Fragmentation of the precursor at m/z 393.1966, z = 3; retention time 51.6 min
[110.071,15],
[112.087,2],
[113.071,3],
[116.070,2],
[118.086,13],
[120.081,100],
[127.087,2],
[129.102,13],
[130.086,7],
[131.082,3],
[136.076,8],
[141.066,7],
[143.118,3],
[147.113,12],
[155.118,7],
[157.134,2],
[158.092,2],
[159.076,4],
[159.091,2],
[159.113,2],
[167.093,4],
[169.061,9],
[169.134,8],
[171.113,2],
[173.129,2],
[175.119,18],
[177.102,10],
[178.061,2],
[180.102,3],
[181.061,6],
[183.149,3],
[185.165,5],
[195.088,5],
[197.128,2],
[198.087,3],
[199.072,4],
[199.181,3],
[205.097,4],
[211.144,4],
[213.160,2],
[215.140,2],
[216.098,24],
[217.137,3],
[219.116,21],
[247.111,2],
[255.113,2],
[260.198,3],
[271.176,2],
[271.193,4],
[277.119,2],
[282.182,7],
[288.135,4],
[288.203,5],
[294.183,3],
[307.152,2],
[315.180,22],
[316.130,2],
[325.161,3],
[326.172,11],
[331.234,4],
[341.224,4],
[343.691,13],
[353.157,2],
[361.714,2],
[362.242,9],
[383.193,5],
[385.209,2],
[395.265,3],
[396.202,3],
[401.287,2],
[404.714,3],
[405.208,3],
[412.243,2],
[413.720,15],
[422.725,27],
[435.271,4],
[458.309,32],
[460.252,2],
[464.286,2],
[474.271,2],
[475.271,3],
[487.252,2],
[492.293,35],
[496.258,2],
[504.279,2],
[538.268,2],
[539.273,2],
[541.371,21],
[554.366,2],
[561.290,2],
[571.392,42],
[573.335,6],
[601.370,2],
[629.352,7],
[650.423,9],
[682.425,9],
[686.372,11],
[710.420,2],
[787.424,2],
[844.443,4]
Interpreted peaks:
* 175.119 = y_1 +R
* 288.203 = y_2 +L
* 435.271 = y_3 +F
* 492.293 = y_4 +G
* 629.352 = y_5 +H
* 315.180 = y_5++
* 686.372 = y_6 +G
* 343.691 = y_6++
* 787.424 = y_7 +T
* 844.443 = y_8 +G
* 422.725 = y_8++
* 496.258 = y_9++ +F
* 158.092 = y_1-NH3
* 271.176 = y_2-NH3
* 475.271 = y_4-NH3
* 385.209 = y_7-H2O++
* 413.720 = y_8-H2O++
* 487.252 = y_9-H2O++
* 169.061 = b_2-H2O
* 316.130 = b_3-H2O
* 159.076 = a_2
* 167.093 = int. GH-CO
* 177.102 = int. GF-CO
* 195.088 = int. GH
* 198.087 = int. GTG-H2O
* 205.097 = int. GF
* 216.098 = int. GTG
* 353.157 = int. GTGH
* 110.071 = imm(H)
* 112.087 = imm(R-NH3)
* 120.081 = imm(F)
Match: EGFGTGHGFLR, probability 0.99
Elemental formula: C53H76N16O15 | Theoretical neutral mass: 1176.5676 Da | Precursor mass error: +0.3 ppm | Intensity explained: 49% | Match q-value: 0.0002 | Measured neutral mass: 1176.568 Da

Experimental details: Peptides were produced with trypsin as the protease. Fragmentation: HCD; instrument: Orbitrap Exploris 480.